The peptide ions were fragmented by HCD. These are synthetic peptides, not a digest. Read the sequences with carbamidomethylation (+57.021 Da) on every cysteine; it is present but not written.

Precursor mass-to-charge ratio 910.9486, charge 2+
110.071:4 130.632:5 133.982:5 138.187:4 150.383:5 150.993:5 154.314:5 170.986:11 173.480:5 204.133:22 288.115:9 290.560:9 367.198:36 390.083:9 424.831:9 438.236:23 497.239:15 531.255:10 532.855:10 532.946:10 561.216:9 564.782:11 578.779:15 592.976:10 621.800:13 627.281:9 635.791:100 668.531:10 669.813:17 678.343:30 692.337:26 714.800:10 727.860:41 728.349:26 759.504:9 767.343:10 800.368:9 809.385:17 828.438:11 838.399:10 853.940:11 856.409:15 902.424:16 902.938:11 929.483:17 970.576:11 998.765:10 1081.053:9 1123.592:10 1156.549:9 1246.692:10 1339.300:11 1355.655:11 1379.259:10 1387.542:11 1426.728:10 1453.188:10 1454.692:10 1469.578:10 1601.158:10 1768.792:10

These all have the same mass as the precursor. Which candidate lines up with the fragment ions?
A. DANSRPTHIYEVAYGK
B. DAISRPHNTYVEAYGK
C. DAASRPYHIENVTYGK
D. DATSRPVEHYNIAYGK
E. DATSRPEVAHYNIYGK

Choice D (DATSRPVEHYNIAYGK). Number of matched b and y ions: 7 for A, 7 for B, 5 for C, 15 for D and 8 for E.

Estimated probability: 99%
Explained peaks: 110.07 -> H immonium; 204.13 -> y2; 288.12 -> b3; 367.20 -> y3; 438.24 -> y4; 497.24 -> b9^2; 531.26 -> b5; 578.78 -> b10^2; 627.28 -> b11-NH3^2; 635.79 -> b11^2; 692.34 -> b12^2; 727.86 -> b13^2; 800.37 -> b14-H2O^2; 809.39 -> b14^2; 828.44 -> y7; 838.40 -> b8-H2O; 856.41 -> b8; 902.42 -> parent-NH3^2; 1156.55 -> b10; 1454.69 -> b13